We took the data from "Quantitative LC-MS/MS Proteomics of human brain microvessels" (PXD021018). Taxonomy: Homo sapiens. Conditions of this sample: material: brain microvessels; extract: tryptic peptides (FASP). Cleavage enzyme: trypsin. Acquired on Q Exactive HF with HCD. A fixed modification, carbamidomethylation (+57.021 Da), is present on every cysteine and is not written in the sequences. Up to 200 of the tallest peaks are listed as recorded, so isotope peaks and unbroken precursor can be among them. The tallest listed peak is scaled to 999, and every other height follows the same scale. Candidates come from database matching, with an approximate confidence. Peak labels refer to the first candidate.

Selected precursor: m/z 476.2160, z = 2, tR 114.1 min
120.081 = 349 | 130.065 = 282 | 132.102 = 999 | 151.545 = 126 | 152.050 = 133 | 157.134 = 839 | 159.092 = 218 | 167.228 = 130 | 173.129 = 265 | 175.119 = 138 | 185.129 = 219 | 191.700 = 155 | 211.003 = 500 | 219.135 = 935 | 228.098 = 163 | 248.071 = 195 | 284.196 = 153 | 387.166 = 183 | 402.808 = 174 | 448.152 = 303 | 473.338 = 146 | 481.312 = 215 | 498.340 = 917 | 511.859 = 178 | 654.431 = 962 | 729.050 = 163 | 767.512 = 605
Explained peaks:
m/z 132.102: y1
m/z 219.135: y2
m/z 448.152: b4
m/z 159.092: W immonium
m/z 248.071: b2
m/z 387.166: AEW internal
Assignment: SCAEWVSL
Estimated confidence: near certain
Molecular formula: C41H62N10O14S | Mass error: +0.7 ppm | Matched intensity: 29% | Cleavages seen: 4 of 7 | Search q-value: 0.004 | Protein: ATP synthase peripheral stalk subunit d, mitochondrial (ATP5PD, O75947) | Taxon: Homo sapiens | Residues the ladder does not order: S1-C2, A3-E4, W5-V6